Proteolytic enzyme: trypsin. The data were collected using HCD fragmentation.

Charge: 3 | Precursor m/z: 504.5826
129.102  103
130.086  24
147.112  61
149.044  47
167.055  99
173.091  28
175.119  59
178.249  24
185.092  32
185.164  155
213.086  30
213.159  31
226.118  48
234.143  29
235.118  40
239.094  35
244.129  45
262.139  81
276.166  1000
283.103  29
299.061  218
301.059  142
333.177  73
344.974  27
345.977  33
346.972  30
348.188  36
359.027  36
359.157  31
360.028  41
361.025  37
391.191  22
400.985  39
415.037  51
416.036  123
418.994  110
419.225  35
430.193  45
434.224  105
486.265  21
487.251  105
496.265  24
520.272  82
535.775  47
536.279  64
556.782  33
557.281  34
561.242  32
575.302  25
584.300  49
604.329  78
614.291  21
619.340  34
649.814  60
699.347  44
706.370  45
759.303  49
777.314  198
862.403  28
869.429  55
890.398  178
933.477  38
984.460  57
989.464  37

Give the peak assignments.
ion	m/z
y1 +K	147.11
y2 +D	262.14
y3 +A	333.18
y4 +T	434.22
y6 +VA	604.33
y9 +SEL	933.48
y10 2+ +H	535.78
y11 2+ +P	584.30
y1-H2O	129.10
y1-NH3	130.09
y2-H2O	244.13
y5-H2O	487.25
y11-H2O 2+	575.30
b2-H2O	213.09
b5-H2O	561.24
b7-H2O	777.31
b8-H2O	890.40
b9-H2O	989.46
internal ATAD	359.16

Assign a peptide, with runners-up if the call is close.
ETNPHSELVATADK
Assignment confidence: near certain, 99%
Not ruled out: none
Probable co-eluting peptide: IVADKDYSVTANSK/3 at m/z 504.26, with b2 213.16, y2 234.14, y3 348.19, y4 419.23, y5 520.27, y6 619.34, y7 706.37, y8 869.43, y9 984.46